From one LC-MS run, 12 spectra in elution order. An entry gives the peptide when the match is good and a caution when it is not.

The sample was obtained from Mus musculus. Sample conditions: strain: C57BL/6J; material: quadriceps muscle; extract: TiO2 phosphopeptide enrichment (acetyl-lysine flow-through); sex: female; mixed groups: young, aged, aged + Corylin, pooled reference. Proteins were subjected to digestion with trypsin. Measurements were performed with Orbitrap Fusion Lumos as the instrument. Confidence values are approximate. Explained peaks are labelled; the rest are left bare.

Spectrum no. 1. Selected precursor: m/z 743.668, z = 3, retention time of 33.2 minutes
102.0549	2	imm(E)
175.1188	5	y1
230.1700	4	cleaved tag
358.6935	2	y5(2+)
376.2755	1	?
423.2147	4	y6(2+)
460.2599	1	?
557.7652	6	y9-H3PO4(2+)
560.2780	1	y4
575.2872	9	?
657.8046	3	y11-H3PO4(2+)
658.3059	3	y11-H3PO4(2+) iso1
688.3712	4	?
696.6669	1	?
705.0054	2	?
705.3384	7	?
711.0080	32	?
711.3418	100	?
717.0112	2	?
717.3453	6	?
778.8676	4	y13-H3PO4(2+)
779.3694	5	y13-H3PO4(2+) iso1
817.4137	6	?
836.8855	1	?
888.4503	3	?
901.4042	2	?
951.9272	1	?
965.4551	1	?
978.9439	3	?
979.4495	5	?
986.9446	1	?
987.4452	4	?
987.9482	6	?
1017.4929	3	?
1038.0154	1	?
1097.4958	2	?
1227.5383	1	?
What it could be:
- (+229.16)-TQDIEAEAS(+79.97)EERQQER isolated at M+1 (confidence 65%)
- none of these (confidence 35%)

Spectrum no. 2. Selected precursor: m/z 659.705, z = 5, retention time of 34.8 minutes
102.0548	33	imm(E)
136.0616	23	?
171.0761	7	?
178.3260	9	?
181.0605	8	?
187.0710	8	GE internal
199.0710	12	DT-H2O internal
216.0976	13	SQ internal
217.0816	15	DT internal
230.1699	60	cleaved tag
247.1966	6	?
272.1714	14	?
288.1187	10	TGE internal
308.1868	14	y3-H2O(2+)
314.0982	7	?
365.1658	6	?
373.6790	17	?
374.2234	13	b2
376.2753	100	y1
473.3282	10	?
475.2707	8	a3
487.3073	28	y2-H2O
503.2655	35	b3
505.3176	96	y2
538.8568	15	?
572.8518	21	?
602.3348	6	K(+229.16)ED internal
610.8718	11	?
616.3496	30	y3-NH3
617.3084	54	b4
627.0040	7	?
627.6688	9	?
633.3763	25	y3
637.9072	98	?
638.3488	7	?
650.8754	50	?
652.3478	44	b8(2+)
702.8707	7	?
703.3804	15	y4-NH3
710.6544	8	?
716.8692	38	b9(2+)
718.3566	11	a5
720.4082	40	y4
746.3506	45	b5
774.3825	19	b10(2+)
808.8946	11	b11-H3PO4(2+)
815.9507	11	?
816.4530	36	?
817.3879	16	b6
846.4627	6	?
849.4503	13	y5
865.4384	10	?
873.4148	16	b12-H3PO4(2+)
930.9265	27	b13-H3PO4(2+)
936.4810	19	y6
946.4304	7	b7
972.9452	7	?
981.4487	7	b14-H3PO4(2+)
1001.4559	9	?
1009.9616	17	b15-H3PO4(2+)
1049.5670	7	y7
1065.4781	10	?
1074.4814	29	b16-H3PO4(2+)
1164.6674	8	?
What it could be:
- (+229.16)-SGENEAQ(+0.98)K(+229.16)EDS(+79.97)EDTGELSESQEK(+229.16) (confidence 90%)
Modified residues: a TMT 6/10/11-plex tag on the N-terminus, deamidation on Q7, a TMT 6/10/11-plex tag on K8, phosphorylation on S11 and a TMT 6/10/11-plex tag on K23

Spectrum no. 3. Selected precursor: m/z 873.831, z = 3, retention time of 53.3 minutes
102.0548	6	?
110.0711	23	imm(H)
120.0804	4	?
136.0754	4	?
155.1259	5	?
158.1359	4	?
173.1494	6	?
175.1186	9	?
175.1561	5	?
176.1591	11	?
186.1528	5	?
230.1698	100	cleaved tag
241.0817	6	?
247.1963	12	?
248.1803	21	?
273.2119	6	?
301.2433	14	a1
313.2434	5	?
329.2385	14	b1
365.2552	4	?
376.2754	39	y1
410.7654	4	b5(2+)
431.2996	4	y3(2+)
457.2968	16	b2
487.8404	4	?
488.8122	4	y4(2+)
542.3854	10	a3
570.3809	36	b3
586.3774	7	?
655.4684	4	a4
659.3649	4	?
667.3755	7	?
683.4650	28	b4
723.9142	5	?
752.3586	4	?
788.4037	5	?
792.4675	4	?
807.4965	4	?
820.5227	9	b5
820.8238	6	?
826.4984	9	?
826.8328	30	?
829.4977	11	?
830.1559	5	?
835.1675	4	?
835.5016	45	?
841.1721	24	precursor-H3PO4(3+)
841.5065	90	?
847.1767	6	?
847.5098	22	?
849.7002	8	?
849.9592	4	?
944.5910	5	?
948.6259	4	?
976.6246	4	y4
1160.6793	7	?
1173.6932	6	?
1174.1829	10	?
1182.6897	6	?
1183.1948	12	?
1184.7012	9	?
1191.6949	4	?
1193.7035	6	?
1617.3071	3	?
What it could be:
- (+229.16)-VQLLHS(+79.97)QNTSLIN(+0.98)QK(+229.16)K(+229.16) (confidence 60%)
- none of these (confidence 40%)

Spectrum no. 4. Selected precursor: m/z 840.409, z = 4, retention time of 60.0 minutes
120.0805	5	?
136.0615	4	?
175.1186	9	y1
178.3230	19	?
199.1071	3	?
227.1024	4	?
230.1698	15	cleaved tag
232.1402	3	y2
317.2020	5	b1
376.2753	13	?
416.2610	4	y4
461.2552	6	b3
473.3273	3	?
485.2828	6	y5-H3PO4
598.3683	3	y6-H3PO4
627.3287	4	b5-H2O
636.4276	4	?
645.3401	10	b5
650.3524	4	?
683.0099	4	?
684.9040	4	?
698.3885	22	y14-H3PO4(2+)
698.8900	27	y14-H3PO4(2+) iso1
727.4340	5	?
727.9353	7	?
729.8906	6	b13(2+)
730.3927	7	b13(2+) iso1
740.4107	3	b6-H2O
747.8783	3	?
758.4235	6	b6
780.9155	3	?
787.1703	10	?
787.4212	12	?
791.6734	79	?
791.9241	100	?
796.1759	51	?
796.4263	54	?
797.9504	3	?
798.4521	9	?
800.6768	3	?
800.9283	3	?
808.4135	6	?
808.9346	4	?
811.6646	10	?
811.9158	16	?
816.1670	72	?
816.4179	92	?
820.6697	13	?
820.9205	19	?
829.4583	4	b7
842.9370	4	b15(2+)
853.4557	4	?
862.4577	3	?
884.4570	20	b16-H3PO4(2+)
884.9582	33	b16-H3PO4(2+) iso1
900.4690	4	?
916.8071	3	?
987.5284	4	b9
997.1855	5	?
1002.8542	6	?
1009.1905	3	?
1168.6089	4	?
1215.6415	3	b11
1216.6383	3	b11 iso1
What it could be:
- (+229.16)-SSGPSLAGTVESRPQ(+0.98)T(+79.97)PLSEASGRLS(+79.97)ALGR (confidence 80%)
- (+229.16)-SSGPSLAGTVESRPQT(+79.97)PLSEASGRLS(+79.97)ALGR isolated at M+1 (confidence 5%)
- none of these (confidence 15%)
Deamidation and a 13C precursor both add about 1 Da.

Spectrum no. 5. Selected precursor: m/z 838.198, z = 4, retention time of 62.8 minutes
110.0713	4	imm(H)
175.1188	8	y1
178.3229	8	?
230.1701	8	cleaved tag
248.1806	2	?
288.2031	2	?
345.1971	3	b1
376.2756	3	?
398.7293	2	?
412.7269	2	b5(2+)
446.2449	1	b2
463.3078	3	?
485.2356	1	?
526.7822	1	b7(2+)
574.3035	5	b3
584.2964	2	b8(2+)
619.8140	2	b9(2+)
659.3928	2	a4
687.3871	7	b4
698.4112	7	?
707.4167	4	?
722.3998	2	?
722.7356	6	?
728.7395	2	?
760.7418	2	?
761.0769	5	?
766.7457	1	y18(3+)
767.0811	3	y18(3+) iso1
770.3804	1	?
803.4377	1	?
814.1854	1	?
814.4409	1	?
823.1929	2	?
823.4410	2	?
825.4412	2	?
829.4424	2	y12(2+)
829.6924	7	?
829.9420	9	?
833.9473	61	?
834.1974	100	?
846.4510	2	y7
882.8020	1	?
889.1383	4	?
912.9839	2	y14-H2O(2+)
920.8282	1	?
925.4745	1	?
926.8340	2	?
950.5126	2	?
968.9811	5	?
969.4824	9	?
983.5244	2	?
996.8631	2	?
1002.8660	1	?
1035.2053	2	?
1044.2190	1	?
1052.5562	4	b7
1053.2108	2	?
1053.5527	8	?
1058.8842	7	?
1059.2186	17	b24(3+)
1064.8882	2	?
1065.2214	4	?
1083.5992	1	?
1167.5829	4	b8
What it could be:
- (+229.16)-DTQLHLDDALRGQDD(-18.01)LK(+229.16)EQLAMVER (confidence 15%)
- (+229.16)-DTQLHLDDALRGQD(-18.01)DLK(+229.16)EQLAMVER (confidence 15%)
- (+229.16)-DTQLHLDDALRGQDDLK(+229.16)E(-18.01)QLAMVER (confidence 10%)
- none of these (confidence 60%)
The peaks do not settle the modification site.

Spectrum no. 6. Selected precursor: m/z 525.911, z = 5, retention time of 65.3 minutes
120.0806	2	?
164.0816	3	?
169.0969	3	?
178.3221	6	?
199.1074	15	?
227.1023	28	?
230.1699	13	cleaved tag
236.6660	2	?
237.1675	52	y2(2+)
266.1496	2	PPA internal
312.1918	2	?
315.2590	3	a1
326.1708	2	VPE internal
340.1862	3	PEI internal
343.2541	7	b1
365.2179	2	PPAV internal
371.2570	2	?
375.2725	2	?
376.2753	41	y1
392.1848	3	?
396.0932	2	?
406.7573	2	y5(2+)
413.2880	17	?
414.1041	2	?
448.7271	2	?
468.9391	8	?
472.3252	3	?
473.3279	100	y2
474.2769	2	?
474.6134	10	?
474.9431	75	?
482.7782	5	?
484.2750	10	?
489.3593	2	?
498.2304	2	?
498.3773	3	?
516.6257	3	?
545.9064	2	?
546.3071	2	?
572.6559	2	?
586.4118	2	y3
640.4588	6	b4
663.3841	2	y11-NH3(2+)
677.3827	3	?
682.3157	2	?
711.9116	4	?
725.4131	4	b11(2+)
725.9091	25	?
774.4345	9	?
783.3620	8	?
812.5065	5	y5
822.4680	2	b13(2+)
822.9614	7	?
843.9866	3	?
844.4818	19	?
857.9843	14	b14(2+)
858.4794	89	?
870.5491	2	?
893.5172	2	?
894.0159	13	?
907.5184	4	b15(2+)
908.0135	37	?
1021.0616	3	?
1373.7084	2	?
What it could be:
- (+229.16)-IAIITQREES(-18.01)PPPAVPEIPK(+229.16) (confidence 25%)
- (+229.16)-IAIITQRE(-18.01)ESPPPAVPEIPK(+229.16) (confidence 5%)
- (+229.16)-IAIITQREE(-18.01)SPPPAVPEIPK(+229.16) (confidence 5%)
- none of these (confidence 65%)
The peaks do not settle the modification site.

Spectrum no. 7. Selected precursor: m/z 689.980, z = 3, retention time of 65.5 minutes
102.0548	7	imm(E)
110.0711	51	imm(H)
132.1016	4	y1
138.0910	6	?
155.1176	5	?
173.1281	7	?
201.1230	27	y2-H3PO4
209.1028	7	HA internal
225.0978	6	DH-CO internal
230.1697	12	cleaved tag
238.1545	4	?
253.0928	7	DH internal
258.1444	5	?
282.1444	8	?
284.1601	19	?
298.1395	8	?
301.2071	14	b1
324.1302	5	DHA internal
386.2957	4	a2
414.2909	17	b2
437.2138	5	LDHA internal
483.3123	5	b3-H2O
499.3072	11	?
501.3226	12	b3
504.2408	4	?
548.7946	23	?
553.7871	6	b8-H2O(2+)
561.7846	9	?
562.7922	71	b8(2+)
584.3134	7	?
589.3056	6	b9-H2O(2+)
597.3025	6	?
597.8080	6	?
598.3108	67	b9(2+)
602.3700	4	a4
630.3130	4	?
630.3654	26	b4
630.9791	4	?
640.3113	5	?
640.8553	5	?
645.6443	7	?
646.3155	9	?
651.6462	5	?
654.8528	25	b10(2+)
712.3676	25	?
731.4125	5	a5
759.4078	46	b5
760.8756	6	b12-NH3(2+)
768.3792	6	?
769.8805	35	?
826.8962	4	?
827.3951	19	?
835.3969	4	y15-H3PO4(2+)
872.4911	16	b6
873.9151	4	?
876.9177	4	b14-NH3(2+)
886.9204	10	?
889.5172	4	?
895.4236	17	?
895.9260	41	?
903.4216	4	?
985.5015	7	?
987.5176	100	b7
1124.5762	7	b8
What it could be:
- (+229.16)-AISEELDHALNDMTS(+79.97)I (confidence 65%)
- (+229.16)-AISEELDHALNDMT(+79.97)SI (confidence 25%)
The peaks do not settle the modification site.

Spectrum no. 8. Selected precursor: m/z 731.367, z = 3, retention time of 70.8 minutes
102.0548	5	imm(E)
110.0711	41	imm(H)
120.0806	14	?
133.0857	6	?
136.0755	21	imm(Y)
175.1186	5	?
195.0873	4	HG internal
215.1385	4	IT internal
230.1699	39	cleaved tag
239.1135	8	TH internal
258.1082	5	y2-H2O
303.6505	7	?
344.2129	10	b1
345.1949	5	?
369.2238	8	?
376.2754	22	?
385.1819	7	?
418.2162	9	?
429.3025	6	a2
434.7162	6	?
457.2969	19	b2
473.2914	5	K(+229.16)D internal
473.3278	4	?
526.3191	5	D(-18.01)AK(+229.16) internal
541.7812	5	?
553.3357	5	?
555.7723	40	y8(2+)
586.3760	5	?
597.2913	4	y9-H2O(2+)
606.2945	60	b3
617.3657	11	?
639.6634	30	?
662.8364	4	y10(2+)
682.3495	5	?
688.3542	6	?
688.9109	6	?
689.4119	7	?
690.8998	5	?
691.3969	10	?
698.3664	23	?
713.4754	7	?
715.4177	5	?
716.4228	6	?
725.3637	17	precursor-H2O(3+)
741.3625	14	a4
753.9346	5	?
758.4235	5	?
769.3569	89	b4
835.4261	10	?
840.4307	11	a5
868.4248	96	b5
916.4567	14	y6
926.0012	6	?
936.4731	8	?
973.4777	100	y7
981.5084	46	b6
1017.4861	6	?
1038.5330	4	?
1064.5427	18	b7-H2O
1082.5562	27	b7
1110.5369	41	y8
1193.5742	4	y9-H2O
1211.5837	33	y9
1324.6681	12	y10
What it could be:
- (+229.16)-NIC(+45.99)YVITHGD(-18.01)AK(+229.16)DQE (confidence 35%)
- (+229.16)-NIC(+45.99)YVITHGDAK(+229.16)D(-18.01)QE (confidence 35%)
- (+229.16)-NIC(+45.99)YVITHGDAK(+229.16)DQE(-18.01) (confidence 20%)
The peaks do not settle the modification site.

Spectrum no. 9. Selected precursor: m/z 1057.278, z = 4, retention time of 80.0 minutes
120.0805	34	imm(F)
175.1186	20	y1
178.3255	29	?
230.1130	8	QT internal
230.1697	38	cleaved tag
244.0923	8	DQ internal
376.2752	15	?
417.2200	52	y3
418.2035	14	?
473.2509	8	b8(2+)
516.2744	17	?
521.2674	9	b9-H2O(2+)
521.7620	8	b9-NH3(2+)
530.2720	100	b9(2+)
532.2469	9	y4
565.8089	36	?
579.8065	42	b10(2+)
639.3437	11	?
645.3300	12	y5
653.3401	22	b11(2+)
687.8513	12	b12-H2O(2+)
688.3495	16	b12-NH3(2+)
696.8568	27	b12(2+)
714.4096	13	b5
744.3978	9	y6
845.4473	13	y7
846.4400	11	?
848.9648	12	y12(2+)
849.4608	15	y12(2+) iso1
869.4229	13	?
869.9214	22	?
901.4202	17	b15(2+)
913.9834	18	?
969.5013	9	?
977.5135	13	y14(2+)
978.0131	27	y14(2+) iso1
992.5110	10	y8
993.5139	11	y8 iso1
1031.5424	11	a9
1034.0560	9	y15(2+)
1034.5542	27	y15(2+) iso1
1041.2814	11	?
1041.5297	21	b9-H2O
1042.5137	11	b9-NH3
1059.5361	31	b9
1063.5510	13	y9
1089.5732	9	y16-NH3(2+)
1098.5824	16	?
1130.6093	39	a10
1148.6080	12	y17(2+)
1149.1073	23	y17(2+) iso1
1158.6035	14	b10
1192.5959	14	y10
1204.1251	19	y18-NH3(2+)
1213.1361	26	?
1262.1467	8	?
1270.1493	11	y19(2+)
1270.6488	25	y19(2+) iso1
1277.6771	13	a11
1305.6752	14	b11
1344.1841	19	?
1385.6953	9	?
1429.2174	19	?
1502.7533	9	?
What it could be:
- (+229.16)-RAGAEGSSNVFSM(+15.99)FDQTQIQEFK(+229.16)EAFTVIDQNR isolated at M+1 (confidence 60%)
- (+229.16)-RAGAEGSSNVFSM(+15.99)FDQTQ(+0.98)IQEFK(+229.16)EAFTVIDQNR (confidence 15%)
- (+229.16)-RAGAEGSSNVFSM(+15.99)FDQ(+0.98)TQIQEFK(+229.16)EAFTVIDQNR (confidence 10%)
- none of these (confidence 15%)

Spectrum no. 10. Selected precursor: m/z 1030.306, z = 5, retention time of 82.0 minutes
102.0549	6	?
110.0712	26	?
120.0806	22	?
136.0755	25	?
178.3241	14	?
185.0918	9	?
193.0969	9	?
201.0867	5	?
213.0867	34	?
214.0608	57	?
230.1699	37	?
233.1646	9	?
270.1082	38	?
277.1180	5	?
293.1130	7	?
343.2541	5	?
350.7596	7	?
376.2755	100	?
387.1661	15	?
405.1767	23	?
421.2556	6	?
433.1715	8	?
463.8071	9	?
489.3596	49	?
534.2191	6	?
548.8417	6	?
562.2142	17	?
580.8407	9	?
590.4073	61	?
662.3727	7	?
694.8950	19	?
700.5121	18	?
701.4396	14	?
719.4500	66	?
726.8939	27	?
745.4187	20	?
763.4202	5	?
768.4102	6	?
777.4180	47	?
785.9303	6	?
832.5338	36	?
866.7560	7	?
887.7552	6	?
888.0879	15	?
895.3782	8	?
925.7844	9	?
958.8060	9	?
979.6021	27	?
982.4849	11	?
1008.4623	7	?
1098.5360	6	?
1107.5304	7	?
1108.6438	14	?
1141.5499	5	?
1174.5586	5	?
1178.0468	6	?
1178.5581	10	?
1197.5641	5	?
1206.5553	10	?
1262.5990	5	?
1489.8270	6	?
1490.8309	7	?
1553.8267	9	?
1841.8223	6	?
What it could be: unassigned

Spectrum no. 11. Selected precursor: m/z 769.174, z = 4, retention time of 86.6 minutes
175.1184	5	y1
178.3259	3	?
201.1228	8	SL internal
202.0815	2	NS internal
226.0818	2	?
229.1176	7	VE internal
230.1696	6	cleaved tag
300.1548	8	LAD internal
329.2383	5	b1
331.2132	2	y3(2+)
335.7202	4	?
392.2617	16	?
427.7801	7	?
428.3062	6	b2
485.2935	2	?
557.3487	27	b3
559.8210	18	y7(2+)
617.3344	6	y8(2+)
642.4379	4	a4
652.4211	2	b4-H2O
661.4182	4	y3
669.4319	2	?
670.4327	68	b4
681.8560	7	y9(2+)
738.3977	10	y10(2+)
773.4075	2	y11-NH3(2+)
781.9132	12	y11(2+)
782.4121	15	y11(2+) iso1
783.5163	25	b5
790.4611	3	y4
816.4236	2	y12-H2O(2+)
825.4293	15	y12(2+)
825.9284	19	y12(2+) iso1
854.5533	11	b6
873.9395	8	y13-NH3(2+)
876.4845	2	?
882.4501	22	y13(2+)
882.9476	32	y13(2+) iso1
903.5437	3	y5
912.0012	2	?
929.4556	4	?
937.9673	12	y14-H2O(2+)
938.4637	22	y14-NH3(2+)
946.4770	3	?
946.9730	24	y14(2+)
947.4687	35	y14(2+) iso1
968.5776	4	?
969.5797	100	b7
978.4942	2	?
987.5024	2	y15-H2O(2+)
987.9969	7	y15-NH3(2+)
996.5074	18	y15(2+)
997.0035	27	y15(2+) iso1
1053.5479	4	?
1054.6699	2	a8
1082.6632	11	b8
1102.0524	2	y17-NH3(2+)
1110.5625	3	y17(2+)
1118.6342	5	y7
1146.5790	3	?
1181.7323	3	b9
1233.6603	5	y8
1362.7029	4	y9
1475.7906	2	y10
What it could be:
- (+229.16)-VVELLADIVQ(+0.98)NSSLEDSQIEK(+229.16)ER (confidence 50%)
- (+229.16)-VVELLADIVQN(+0.98)SSLEDSQIEK(+229.16)ER (confidence 40%)
The peaks do not settle the modification site.

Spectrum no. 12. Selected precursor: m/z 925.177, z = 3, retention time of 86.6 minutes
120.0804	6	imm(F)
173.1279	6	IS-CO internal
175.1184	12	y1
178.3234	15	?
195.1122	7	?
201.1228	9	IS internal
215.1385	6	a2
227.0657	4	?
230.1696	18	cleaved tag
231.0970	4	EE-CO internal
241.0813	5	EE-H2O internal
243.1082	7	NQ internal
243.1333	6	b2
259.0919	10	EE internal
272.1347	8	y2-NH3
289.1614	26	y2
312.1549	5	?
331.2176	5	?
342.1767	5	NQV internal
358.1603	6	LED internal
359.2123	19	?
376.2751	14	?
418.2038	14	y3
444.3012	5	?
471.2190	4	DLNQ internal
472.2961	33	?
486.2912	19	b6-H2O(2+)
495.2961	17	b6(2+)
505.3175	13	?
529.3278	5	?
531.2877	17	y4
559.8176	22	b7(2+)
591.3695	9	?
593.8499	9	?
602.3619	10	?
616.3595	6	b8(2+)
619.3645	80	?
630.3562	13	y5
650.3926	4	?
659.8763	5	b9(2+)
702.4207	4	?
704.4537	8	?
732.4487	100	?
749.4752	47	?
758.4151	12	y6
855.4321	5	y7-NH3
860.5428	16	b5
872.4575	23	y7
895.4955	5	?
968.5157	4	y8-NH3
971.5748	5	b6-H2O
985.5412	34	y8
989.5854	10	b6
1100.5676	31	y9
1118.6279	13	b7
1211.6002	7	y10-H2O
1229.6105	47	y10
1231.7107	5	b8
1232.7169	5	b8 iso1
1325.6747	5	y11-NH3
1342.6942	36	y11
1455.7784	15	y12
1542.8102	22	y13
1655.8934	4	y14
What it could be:
- ELFLK(+229.16)EEISLLEDLNQVIENR (confidence 99%)
Modified residues: a TMT 6/10/11-plex tag on K5 | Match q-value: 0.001